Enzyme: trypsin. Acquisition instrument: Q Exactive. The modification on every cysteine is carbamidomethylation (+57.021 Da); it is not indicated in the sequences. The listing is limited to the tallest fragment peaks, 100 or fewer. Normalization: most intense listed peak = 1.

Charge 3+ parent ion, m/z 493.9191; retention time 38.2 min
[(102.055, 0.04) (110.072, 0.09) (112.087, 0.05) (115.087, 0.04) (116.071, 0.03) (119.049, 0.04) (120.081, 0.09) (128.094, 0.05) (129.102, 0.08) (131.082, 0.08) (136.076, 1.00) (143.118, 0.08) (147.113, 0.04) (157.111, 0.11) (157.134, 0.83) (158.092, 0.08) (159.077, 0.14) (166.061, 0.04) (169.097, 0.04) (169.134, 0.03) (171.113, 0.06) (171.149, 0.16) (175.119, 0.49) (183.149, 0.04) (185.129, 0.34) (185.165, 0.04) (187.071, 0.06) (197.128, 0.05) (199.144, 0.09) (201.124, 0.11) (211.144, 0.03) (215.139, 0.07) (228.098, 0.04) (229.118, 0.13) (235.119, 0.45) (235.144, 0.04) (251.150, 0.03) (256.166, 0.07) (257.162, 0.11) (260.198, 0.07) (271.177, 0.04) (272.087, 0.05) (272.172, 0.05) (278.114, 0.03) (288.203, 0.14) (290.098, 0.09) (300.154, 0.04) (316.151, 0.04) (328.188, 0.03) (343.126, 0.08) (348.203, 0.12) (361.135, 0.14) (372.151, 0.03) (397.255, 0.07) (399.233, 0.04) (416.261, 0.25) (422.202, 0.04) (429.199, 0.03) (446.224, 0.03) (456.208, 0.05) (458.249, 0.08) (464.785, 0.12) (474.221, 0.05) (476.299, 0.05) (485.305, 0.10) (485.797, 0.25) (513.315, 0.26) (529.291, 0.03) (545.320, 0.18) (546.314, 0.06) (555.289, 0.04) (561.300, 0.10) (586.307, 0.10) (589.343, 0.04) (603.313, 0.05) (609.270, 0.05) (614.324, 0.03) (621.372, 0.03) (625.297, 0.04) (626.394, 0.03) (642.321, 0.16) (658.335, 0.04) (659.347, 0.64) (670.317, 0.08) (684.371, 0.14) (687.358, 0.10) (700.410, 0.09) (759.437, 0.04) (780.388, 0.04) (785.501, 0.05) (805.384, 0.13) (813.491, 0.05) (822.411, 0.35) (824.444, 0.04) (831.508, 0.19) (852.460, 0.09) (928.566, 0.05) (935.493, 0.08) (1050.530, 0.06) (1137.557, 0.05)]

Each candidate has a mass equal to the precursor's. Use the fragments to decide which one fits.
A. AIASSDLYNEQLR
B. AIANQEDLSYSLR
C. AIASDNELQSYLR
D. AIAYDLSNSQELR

AIASSDLYNEQLR, option A.

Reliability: very strong
Peak identities: 136.076 [Y immonium] | 157.134 [a2] | 659.347 [y5] | 175.119 [y1] | 822.411 [y6] | 185.129 [b2] | 416.261 [y3] | 642.321 [y5-NH3] | 361.135 [int. ASSD] | 159.077 [int. AS] | 288.203 [y2] | 229.118 [int. DL] | 805.384 [y6-NH3] | 201.124 [int. DL-CO] | 290.098 [int. SSD] | 158.092 [y1-NH3] | 131.082 [int. AS-CO] | 935.493 [y7] | 256.166 [b3] | 1050.530 [y8] | 112.087 [R-NH3 immonium] | 272.087 [int. SSD-H2O] | 1137.557 [y9] | 102.055 [E immonium] | 271.177 [y2-NH3] | 316.151 [int. SDL] | 658.335 [b7] | 399.233 [y3-NH3] | 278.114 [int. YN] | 372.151 [int. NEQ]